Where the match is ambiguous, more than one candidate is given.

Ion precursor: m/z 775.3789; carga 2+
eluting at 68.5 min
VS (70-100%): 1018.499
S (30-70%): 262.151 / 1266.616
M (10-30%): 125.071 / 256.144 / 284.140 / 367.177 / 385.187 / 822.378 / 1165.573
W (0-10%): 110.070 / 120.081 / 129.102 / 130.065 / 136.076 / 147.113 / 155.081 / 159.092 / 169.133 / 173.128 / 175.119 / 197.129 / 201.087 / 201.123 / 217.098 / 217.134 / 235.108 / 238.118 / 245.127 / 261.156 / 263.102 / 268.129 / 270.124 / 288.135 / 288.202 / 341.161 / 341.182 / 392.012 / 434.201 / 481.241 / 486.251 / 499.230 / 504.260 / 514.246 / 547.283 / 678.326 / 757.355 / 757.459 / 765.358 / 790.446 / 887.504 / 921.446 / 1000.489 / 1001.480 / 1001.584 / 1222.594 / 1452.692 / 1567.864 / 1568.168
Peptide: PWTFPVGSMLGDSR - 99%
Modified residues: none; Elemental formula: C70H104N18O20S; Theoretical neutral mass: 1548.7395 Da; Explained intensity: 80%; Source protein: Putative talin (G4V654); Location: 2-15; Species: Schistosoma mansoni; Neutral mass: 1548.743 Da; Residues the ladder does not order: G11-D12
Peaks accounted for: y10 = 1018.50, y12 = 1266.62, y2 = 262.15, b2 = 284.14, a2 = 256.14, b3 = 385.19, b3-H2O = 367.18, y11 = 1165.57, y8 = 822.38, immonium F = 120.08, y9 = 921.45, immonium W = 159.09, y10-NH3 = 1001.48, y1 = 175.12, y13 = 1452.69, b4-H2O = 514.25, y10-H2O = 1000.49, y7 = 765.36, int PV-CO = 169.13, y2-NH3 = 245.13, int WT = 288.14, int PV = 197.13, y6 = 678.33, int WT-H2O = 270.12, y4 = 434.20, y5 = 547.28, int PVGS = 341.18

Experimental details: Sampled organism(s): Schistosoma mansoni. Sample conditions: material: esophageal fragment; time: adult, 45 days after mouse infection. Protease: trypsin.